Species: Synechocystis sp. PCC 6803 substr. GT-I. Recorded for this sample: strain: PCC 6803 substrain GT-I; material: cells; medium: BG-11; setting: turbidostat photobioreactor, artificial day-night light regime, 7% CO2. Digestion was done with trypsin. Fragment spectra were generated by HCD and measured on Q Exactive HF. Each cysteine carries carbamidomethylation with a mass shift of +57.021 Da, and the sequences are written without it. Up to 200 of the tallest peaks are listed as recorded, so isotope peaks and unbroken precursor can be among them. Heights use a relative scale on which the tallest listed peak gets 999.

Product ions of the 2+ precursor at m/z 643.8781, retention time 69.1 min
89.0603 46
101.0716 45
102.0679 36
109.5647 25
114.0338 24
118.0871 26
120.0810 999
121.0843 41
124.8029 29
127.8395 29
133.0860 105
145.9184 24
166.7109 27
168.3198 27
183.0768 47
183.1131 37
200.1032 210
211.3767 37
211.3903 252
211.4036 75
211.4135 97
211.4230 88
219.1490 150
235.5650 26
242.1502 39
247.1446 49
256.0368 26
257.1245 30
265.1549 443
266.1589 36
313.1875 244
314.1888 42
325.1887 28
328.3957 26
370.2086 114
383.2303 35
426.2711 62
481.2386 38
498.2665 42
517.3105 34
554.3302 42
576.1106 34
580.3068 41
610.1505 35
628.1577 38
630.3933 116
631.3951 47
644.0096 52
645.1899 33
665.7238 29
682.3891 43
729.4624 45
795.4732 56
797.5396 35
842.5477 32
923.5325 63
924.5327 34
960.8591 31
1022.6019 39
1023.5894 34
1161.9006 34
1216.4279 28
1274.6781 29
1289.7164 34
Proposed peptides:
#1 AQLIQQLQVFV (0.99)
PTMs: none
Calculated mass: 1285.7394 Da
Precursor mass error: +1.7 ppm
Matched intensity: 57%
Specificity: one end was not made by the enzyme
Fragment assignments: F immonium at 120.0810; y2 at 265.1549; b3 at 313.1875; b2 at 200.1032; internal IQQ at 370.2086; b8 at 923.5325; b4 at 426.2711; b7 at 795.4732; y2-H2O at 247.1446; b2-NH3 at 183.0768; Q immonium at 101.0716; b6 at 682.3891; b3 isotope at 314.1888; internal QQLQ at 498.2665; b5 at 554.3302; F immonium isotope at 121.0843; b9 at 1022.6019; internal QL at 242.1502; y2 isotope at 266.1589; b8 isotope at 924.5327; internal QQ at 257.1245; y1 at 118.0871